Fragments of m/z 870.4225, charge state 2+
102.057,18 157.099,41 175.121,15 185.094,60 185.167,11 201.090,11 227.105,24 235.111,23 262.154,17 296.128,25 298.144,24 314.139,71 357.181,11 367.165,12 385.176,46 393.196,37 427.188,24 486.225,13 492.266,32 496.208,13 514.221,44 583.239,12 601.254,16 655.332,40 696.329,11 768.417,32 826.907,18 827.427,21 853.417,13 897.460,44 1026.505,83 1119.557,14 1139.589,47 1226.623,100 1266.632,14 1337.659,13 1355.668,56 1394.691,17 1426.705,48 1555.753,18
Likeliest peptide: SPEAESLEELYVMSR, very high
PTMs: none
Molecular formula: C74H118N18O28S
Theoretical neutral mass: 1738.8084 Da
Precursor error: +12.7 ppm
Protein match: Glutamyl-tRNA(Gln) amidotransferase subunit A (gatA, A0AAW9K2H9)
Protein positions: 331-345
Residues the ladder does not order: none
Peak identities: 175.121 y1; 262.154 y2; 393.196 y3; 492.266 y4; 655.332 y5; 768.417 y6; 897.460 y7; 1026.505 y8; 1139.589 y9; 1226.623 y10; 1355.668 y11; 1426.705 y12; 1555.753 y13; 826.907 y14(2+); 185.094 b2; 314.139 b3; 385.176 b4; 514.221 b5; 601.254 b6; 1337.659 y11-H2O; 296.128 b3-H2O; 367.165 b4-H2O; 496.208 b5-H2O; 583.239 b6-H2O; 696.329 b7-H2O; 157.099 a2; 357.181 a4; 486.225 a5; 201.090 internal-EA; 227.105 internal-PE; 298.144 internal-PEA; 427.188 internal-PEAE; 102.057 imm. E

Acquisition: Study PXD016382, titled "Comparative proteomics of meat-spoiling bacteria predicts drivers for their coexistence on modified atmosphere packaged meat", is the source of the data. Experimental condition: material: bacterial cells; medium: meat simulation medium; time: exponential growth phase. Cleavage enzyme: trypsin. Instrument and fragmentation method: Q Exactive HF-X, HCD.